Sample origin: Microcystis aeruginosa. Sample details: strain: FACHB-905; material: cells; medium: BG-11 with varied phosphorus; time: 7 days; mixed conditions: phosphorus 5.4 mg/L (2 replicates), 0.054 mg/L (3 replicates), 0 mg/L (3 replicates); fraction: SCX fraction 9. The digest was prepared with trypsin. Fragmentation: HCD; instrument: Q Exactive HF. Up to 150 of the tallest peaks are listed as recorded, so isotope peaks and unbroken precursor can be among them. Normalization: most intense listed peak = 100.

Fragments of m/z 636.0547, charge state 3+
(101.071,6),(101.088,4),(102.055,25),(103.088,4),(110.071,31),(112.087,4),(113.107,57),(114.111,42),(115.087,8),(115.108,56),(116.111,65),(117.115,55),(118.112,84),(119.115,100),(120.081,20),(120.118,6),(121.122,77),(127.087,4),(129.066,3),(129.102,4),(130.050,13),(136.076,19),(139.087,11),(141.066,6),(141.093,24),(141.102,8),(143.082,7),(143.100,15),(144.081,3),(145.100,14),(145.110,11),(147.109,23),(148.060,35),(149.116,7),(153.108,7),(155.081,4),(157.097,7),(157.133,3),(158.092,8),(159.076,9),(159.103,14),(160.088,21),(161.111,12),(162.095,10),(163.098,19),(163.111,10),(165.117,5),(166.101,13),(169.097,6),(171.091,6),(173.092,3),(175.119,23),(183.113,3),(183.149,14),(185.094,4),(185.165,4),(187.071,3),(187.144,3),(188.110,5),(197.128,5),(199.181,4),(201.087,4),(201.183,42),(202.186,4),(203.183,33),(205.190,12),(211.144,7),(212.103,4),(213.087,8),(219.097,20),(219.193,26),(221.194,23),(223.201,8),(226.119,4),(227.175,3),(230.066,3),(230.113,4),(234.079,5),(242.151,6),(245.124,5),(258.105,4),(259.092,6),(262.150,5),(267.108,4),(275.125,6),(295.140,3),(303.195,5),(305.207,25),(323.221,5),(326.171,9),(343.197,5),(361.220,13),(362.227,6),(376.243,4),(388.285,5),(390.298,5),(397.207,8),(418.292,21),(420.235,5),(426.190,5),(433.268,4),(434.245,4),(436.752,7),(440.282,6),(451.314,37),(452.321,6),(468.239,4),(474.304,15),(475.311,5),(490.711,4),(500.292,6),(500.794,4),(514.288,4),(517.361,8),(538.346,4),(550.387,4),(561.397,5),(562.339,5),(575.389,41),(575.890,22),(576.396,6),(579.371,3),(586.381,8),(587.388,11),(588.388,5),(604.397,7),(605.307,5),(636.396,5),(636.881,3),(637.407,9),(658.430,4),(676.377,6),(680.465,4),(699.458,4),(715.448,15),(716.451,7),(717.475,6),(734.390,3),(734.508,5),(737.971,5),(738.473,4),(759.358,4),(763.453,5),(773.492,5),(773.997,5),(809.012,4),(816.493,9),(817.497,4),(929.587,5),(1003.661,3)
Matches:
#1 [+304.2054]-IVSIK[+304.2054]PLN[+0.9840]AAAAQ[+0.9840] [0.95]
Modifications: an iTRAQ 8-plex tag on the N-terminus, an iTRAQ 8-plex tag on K5, deamidation on N8 and deamidation on Q13; Chemical formula: C72[13C]14H148N20[15N]2O25; Theoretical neutral mass: 1905.1396 Da; Mass error: +1.4 ppm; Share of listed intensity explained: 43%; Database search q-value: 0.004; Protein: Phycobilisome small rod linker polypeptide (cpcD, B0JT34); Observed mass: 1905.142 Da; Order taken from the database: P6-L7
Interpreted peaks: 113.107 is reporter | 114.111 is reporter | 115.108 is reporter | 116.111 is reporter | 117.115 is reporter | 118.112 is reporter | 119.115 is reporter | 120.118 is reporter | 121.122 is reporter | 130.050 is y1-18 | 148.060 is y1 | 201.087 is y2-18 | 219.097 is y2 | 390.298 is a1 | 418.292 is b1 | 517.361 is b2 | 575.389 is b5^2 | 575.890 is b5^2+i | 576.396 is b5^2+2i | 586.381 is b3-18 | 604.397 is b3 | 680.465 is b7^2 | 699.458 is b4-18 | 717.475 is b4 | 737.971 is b8^2 | 738.473 is b8^2+i | 773.492 is b9^2 | 773.997 is b9^2+i | 809.012 is b10^2